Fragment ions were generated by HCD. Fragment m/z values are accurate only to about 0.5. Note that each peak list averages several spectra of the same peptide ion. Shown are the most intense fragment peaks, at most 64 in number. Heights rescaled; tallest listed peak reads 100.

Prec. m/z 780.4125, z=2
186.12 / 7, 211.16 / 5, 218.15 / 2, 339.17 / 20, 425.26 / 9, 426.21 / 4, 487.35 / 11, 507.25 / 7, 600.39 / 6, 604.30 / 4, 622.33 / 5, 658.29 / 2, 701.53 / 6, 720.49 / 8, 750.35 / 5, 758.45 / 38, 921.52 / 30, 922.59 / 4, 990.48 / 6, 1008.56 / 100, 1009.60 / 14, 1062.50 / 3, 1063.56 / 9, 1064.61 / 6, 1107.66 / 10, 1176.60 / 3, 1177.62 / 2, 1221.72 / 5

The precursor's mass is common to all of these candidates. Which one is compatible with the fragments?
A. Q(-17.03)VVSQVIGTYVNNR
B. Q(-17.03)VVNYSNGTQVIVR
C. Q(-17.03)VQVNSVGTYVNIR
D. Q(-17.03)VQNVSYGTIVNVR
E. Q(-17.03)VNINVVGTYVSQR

Option D: Q(-17.03)VQNVSYGTIVNVR. The matched b and y ions number 1 for A, 2 for B, 5 for C, 10 for D and 3 for E.

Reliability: 0.99
Marked peaks:
1008.56: y9
758.45: y7
921.52: y8
339.17: b3
1009.60: y9 isotope
487.35: y4
1107.66: y10
425.26: a4
701.53: y6
600.39: y5
990.48: y9-H2O
622.33: b6-NH3
211.16: b2
1221.72: y11
922.59: y8 isotope